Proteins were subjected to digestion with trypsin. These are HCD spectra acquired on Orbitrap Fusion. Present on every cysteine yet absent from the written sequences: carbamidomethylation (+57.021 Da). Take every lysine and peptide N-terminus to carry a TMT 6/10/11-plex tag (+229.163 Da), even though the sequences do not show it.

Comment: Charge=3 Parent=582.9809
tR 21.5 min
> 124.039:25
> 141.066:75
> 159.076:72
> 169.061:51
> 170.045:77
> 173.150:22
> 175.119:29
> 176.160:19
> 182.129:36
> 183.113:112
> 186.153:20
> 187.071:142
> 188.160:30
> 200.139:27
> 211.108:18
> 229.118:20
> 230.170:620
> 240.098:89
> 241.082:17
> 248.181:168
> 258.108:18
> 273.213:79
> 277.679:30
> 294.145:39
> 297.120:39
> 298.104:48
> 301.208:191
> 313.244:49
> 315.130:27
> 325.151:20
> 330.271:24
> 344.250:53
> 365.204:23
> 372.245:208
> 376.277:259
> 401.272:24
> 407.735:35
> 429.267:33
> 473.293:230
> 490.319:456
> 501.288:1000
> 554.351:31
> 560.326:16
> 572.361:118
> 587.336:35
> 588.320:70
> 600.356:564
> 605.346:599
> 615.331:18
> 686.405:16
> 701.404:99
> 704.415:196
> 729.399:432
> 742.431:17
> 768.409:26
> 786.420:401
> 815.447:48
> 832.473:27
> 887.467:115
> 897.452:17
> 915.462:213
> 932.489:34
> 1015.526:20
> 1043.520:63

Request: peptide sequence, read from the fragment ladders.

Precursor record: m/z 582.9809 | charge 3+ | neutral mass 1745.921 Da.

Starting from water plus a proton (19.018), the y series reads from the C-terminus:
y1 376.277: +357.259 = K(+229.16)
y2 490.319: +114.042 = N
y3 605.346: +115.027 = D
y4 704.415: +99.069 = V
y5 832.473: +128.058 = Q
Last y ion to whole peptide (MH+): 914.46 = a gap, not read here

b series from the N-terminal end, starting value H+ (1.007):
b1 301.208: +300.201 = A with the terminal +229.16
b2 372.245: +71.037 = A
b3 501.288: +129.043 = E
b4 600.356: +99.068 = V
b5 729.399: +129.043 = E
b6 786.420: +57.021 = G
b7 915.462: +129.042 = E
b8 1043.520: +128.058 = Q

Answer: the peptide is AAEVEGEQVDNK, with calculated mass 1745.920 Da.

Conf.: very high, 99%
Identified fragments: 159.076 [internal EG-CO] | 169.061 [internal EG-H2O] | 187.071 [internal EG] | 211.108 [internal EV-H2O] | 229.118 [internal EV] | 230.170 [cleaved tag] | 240.098 [internal EQ-H2O] | 258.108 [internal EQ] | 273.213 [a1] | 297.120 [internal GEQ-H2O] | 301.208 [b1] | 315.130 [internal GEQ] | 344.250 [a2] | 372.245 [b2] | 376.277 [y1] | 407.735 [y5-H2O(2+)] | 473.293 [a3] | 490.319 [y2] | 501.288 [b3] | 572.361 [a4] | 587.336 [y3-H2O] | 588.320 [y3-NH3] | 600.356 [b4] | 605.346 [y3] | 686.405 [y4-H2O] | 701.404 [a5] | 704.415 [y4] | 729.399 [b5] | 768.409 [b6-H2O] | 786.420 [b6] | 815.447 [y5-NH3] | 832.473 [y5] | 887.467 [a7] | 897.452 [b7-H2O] | 915.462 [b7] | 1015.526 [a8] | 1043.520 [b8]